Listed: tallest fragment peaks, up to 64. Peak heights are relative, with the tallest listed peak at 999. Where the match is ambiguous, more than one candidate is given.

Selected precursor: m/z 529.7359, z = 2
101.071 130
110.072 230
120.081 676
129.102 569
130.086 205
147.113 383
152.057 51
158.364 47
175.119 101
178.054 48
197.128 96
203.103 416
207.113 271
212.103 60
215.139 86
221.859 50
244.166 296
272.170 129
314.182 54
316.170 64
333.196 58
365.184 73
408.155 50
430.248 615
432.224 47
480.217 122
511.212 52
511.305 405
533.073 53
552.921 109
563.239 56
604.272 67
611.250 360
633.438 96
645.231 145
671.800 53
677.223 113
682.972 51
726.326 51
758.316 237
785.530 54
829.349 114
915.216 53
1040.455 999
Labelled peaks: {"101.071": "a1", "120.081": "immonium F", "129.102": "y1-H2O", "130.086": "y1-NH3", "147.113": "y1", "212.103": "b2-H2O", "365.184": "y3", "480.217": "y4", "611.250": "y5", "758.316": "y6", "829.349": "y7"}
Top hit: QTAFMDSMK [0.99]
Modifications: none; Formula: C44H71N11O15S2; Calculated monoisotopic mass: 1057.4573 Da; Mass error: -0.0 ppm; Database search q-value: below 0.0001; From protein: Peptidase B (pepB, P58473); Organism: Escherichia coli

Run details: Sample source (organism): Escherichia coli. Experimental condition: strain: chi1488 (minicell-producing); material: minicells (cell poles); extract: anti-GFP pull-down of MS2-GFP-bound RNA, on-bead tryptic digest. For digestion, trypsin was used. The mass spectrometer used for acquisition was Q Exactive Plus. Note that fragments of known charge are reported as if singly charged.